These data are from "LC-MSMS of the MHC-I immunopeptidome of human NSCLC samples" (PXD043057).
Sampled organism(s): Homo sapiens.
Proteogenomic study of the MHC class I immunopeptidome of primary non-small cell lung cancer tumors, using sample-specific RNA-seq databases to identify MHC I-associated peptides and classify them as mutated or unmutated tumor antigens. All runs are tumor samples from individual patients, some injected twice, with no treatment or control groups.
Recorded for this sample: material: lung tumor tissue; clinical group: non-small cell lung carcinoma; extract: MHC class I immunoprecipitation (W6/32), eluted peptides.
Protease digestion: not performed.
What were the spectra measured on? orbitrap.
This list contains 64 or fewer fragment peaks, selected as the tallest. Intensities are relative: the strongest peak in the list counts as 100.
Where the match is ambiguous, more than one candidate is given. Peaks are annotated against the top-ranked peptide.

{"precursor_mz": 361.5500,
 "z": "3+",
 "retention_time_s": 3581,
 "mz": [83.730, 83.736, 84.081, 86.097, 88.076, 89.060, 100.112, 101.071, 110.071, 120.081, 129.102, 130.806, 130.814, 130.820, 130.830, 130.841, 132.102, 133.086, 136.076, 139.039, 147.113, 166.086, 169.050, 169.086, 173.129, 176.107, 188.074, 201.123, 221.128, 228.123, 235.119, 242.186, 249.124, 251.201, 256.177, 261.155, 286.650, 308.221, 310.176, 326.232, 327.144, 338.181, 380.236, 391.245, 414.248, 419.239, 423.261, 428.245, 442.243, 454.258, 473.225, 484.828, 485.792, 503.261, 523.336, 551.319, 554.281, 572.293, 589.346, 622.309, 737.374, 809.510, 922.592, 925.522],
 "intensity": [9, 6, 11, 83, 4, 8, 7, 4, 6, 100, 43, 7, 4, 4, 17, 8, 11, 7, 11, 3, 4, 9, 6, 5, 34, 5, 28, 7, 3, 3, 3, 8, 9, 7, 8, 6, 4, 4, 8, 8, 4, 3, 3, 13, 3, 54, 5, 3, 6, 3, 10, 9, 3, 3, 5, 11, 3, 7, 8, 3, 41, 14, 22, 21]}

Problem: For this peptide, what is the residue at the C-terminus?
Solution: Tyrosine, i.e. Y.

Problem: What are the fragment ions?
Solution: 310.176: y2; 423.261: y3; 551.319: y5; 256.177: b2; 419.239: b3; 589.346: b5; 120.081: b2-NH3++; 391.245: a3; 84.081: Imm-K-NH3; 86.097: Imm-L/I; 136.076: Imm-Y

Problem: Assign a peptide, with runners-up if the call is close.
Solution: RVYLGALKY
Probability: 99%

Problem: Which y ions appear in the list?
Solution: y2, y3 and y5.

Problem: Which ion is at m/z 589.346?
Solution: m/z 589.346: b5, the first 5 residues (RVYLG), charge 1+.

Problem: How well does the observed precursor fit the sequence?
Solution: The calculated m/z comes out at 361.5501, for an error of -0.2 ppm.

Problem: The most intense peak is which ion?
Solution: The ion b2-NH3++ gives the peak at m/z 120.081; it corresponds to the first 2 residues (RV), charge 2+ after loss of ammonia.